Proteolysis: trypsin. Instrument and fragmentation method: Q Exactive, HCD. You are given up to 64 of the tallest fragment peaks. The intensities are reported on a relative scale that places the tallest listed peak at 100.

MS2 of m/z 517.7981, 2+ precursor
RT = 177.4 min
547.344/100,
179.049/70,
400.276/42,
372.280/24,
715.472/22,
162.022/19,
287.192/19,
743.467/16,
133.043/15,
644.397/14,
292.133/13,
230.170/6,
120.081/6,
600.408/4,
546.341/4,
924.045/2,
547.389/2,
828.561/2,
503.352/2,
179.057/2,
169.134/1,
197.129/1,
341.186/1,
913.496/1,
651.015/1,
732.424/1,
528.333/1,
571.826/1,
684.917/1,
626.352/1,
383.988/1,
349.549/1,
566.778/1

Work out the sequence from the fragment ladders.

The neutral mass calculated from the precursor m/z 517.7981 and charge 2+ is 1033.582 Da.

The b series is read from the N-terminus and starts from a proton (1.007):
b1 287.192: +286.185 = G with the terminal +229.16
b2 400.276: +113.084 = L/I
b3 547.344: +147.068 = F
b4 644.397: +97.053 = P
b5 743.467: +99.070 = V
MH+ minus water minus the last b ion: 273.11 = a mass that would fit C(+57.02) + L/I, or S + W

Partial sequence: (tmt)-GLFPV<gap 273.11>. Read L as L or I.

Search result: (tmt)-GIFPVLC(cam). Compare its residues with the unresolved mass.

273.11: LC(cam), 273.115 by calculation
Peptide mass: 1033.583 Da (calculated).

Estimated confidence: 0.99
Fragment annotation: 179.049: y1 | 292.133: y2 | 287.192: b1 | 400.276: b2 | 547.344: b3 | 644.397: b4 | 743.467: b5 | 372.280: a2 | 715.472: a5 | 169.134: internal PV-CO | 197.129: internal PV | 120.081: imm F | 133.043: imm C(cam) | 230.170: intact tag